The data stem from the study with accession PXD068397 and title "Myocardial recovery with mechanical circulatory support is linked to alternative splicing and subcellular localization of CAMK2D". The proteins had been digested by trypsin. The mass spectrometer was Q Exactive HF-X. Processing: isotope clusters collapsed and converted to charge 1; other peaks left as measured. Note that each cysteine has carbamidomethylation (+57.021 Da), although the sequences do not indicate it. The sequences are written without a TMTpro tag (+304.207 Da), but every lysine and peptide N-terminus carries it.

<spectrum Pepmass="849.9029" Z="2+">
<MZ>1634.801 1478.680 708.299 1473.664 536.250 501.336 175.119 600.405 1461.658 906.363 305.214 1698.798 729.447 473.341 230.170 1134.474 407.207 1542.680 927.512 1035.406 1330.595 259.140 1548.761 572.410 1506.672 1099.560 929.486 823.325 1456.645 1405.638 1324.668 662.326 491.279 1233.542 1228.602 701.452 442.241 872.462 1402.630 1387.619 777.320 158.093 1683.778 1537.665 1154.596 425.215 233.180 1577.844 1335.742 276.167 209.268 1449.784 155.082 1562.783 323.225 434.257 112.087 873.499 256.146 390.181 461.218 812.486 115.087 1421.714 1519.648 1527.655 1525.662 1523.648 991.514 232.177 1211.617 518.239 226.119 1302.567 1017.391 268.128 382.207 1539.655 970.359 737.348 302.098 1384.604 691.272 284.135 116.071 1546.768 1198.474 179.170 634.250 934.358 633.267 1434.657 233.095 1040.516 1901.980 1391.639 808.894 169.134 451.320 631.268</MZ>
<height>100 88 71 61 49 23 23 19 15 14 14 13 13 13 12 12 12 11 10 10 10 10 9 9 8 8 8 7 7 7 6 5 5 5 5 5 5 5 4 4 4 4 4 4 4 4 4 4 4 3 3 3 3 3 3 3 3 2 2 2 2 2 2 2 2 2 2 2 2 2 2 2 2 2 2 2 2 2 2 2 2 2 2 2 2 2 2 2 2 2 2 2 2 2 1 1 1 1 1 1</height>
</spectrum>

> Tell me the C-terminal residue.
Arginine, symbol R.

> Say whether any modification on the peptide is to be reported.
Yes. On the peptide: oxidation on M5.

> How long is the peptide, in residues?
Length: 12 residues.

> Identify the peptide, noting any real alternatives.
PVVEM(ox)DGDEMTR
Reliability: 99%

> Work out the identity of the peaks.
112.087 [immonium R-NH3], 158.093 [y1-NH3], 175.119 [y1], 259.140 [y2-NH3], 276.167 [y2], 302.098 [GDE internal], 305.214 [intact tag], 390.181 [y3-NH3], 407.207 [y3], 473.341 [a2], 501.336 [b2], 518.239 [y4-H2O], 536.250 [y4], 572.410 [a3], 600.405 [b3], 633.267 [y5-H2O], 634.250 [y5-NH3], 691.272 [y6-NH3], 701.452 [a4], 708.299 [y6], 729.447 [b4], 812.486 [b5-CH4SO], 823.325 [y7], 906.363 [y8-CH4SO], 927.512 [b6-CH4SO], 970.359 [y8], 991.514 [b6], 1035.406 [y9-CH4SO], 1099.560 [b8-CH4SO], 1134.474 [y10-CH4SO], 1198.474 [y10], 1228.602 [b9-CH4SO], 1233.542 [y11-CH4SO], 1405.638 [b10-H2O], 1506.672 [b11-H2O], 1698.798 [p]

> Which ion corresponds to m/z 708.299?
m/z: 708.299 | Ion: y6 | Description: the last 6 residues (GDEMTR), charge 1+

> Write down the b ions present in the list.
b2, b3, b4 and b6.

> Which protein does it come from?
Isocitrate dehydrogenase [NADP], mitochondrial (IDH2, P48735), residues 49 to 60.